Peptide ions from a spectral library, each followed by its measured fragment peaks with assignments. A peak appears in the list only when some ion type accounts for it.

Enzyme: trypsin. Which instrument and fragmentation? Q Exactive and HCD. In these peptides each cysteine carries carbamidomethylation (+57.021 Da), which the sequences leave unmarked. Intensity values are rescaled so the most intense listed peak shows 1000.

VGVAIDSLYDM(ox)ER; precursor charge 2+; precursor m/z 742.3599
-----
129.102/447 = a2
136.076/462 = Imm-Y
143.118/133 = int VA-CO
157.097/536 = b2
157.133/377 = int AI-CO
171.113/212 = int VA
175.119/404 = y1
183.113/211 = int SL-H2O
185.128/197 = int AI
201.123/103 = int SL
228.134/741 = int GVA
256.165/1000 = b3
299.207/364 = a4
300.155/114 = int AID
327.202/638 = b4
341.218/253 = int GVAI
387.199/281 = y3-CH4SO
451.196/206 = y3
502.225/111 = y4-CH4SO
566.224/156 = y4
665.288/257 = y5-CH4SO
729.286/338 = y5
778.372/109 = y6-CH4SO
842.371/147 = y6
865.404/468 = y7-CH4SO
929.402/348 = y7
980.431/780 = y8-CH4SO
1044.429/640 = y8
1093.516/353 = y9-CH4SO
1157.514/218 = y9
1164.552/269 = y10-CH4SO
1228.552/168 = y10
-----
Confidence: near certain, 99%

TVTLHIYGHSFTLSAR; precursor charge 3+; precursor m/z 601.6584
-----
136.076/261 = Imm-Y
173.128/1000 = a2
175.119/182 = y1
187.144/147 = int TL-CO
201.123/351 = b2
215.139/119 = int TL
223.155/282 = int LH-CO
251.150/275 = int LH
284.160/123 = b3-H2O
302.171/128 = b3
333.188/64 = y3
352.197/361 = int TLH
446.272/86 = y4
450.738/54 = y8-H2O++
459.744/73 = y8++
465.282/66 = int TLHI
547.319/221 = y5
569.784/62 = y10++
626.327/80 = y11++
694.387/214 = y6
694.856/175 = y12++
781.419/376 = y7
801.922/75 = y14++
975.501/167 = y9
1138.562/365 = y10
1251.646/128 = y11
-----
Confidence: near certain, 99%

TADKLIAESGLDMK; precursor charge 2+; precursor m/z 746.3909
-----
104.053/71 = Imm-M
129.102/1000 = y1-H2O
130.086/172 = y1-NH3
145.097/233 = a2
147.113/291 = y1
173.092/199 = b2
244.129/405 = int DK
278.153/395 = y2
288.119/167 = b3
315.166/46 = int ADK
357.212/81 = b7++
373.171/115 = int SGLD
393.179/148 = y3
416.213/145 = b4
501.302/52 = a5
511.287/207 = b5-H2O
529.297/344 = b5
563.285/91 = y5
642.381/106 = b6
650.317/176 = y6
779.358/104 = y7
850.396/363 = y8
963.480/396 = y9
1076.564/201 = y10
-----
Confidence: near certain, 99%

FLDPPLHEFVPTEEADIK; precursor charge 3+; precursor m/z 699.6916
-----
147.113/345 = y1
171.113/81 = int PT-CO
181.097/49 = int PT-H2O
185.092/66 = int DP-CO
199.108/59 = int PT
201.124/120 = int LD-CO
213.087/55 = int DP
229.118/85 = int LD
233.165/1000 = a2
242.186/51 = y2-H2O
260.196/373 = y2
261.159/252 = b2
308.197/54 = int PPL
310.140/83 = int DPP
375.224/76 = y3
376.186/111 = b3
445.256/70 = int PPLH
446.259/96 = y4
457.192/64 = int PTEE
574.296/84 = int PPLHE
643.256/173 = int PTEEAD
721.369/128 = int PPLHEF
820.436/179 = b7
861.439/255 = y15++
902.447/231 = y8
1148.584/64 = y10
-----
Confidence: near certain, 99%